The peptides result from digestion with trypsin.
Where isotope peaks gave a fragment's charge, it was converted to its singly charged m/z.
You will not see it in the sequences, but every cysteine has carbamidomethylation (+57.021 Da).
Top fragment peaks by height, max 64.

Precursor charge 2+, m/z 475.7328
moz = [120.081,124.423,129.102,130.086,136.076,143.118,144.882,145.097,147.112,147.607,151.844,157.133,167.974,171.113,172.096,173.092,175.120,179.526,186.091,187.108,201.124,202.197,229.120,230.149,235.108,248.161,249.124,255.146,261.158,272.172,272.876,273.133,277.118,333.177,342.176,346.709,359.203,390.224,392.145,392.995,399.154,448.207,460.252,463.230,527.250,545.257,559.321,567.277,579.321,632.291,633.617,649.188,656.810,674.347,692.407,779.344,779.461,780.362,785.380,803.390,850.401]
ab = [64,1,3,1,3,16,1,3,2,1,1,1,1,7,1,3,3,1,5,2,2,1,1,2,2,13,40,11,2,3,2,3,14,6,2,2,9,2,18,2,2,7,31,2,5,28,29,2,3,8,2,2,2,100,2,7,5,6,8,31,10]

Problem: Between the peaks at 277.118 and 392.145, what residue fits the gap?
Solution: They sit 115.027 apart, and that matches aspartate (D) (residue mass 115.027).

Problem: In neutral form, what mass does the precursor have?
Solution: Using (m/z − 1.00728) × 2, the mass is 949.451 Da.

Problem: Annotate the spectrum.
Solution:
ion	m/z
y1	175.120
y2	272.172
y3	359.203
y4	460.252
y5	559.321
y6	674.347
y7	803.390
b2	277.118
b3	392.145
y2-NH3	255.146
y3-NH3	342.176
y7-H2O	785.380
a2	249.124
VT internal	201.124
imm F	120.081

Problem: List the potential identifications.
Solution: FEDVTSPR (prob. 99%)

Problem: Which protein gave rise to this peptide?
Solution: RNA helicase (SFRICE_018321, A0A2H1X0X4, Spodoptera frugiperda), residues 183 to 190 (not unique: other genes encoding it, 2).

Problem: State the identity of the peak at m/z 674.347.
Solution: The peak at m/z 674.347 is the ion y6, which here means the last 6 residues (DVTSPR), charge 1+.

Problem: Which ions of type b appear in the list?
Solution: b2 and b3.

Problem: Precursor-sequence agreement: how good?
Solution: m/z calculated: 475.7325. Resulting error: +0.6 ppm.